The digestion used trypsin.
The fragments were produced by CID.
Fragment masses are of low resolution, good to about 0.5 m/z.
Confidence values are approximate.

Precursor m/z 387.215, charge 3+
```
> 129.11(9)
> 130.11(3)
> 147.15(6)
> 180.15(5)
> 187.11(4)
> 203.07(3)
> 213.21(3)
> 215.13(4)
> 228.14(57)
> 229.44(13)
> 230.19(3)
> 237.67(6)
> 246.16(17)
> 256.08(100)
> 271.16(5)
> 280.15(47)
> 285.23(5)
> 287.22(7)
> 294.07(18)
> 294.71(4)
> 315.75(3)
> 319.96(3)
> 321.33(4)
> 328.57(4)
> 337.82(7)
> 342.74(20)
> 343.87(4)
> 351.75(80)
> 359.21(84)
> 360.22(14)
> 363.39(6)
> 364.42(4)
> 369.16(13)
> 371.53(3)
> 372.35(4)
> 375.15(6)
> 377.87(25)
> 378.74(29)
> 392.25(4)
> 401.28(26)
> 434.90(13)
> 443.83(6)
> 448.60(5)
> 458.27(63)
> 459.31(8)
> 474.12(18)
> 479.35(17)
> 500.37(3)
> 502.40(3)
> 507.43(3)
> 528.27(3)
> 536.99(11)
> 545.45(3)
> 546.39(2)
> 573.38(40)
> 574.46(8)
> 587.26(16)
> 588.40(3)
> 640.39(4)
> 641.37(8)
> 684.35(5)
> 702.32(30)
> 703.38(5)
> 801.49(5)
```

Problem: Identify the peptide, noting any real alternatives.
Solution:
1. SDRDLDVLVK [very high]

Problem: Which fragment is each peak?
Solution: y1 at 147.15, y2 at 246.16, y3 at 359.21, y4 at 458.27, y5 at 573.38, y5(2+) at 287.22, y8(2+) at 479.35, y9(2+) at 536.99, b2 at 203.07, b4 at 474.12, b5 at 587.26, b5(2+) at 294.07, b6 at 702.32, b6(2+) at 351.75, b9(2+) at 507.43, y1-H2O at 129.11, y2-H2O at 228.14, b6-H2O(2+) at 342.74, b7(2+) or y7(2+) at 401.28, y3 13C at 360.22, y4 13C at 459.31, y5 13C at 574.46, b5 13C at 588.40, b6 13C at 703.38

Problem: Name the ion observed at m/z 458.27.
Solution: The peak at m/z 458.27 is y4: the last 4 residues (VLVK), charge 1+.

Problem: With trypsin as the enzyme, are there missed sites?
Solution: The peptide has 1, after R3.

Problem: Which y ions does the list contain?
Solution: y1, y2, y3, y4, y5, y8 and y9.

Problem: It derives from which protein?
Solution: Phosphoribosylformylglycinamidine synthase subunit PurS (purS, P12049), residues 50 to 59.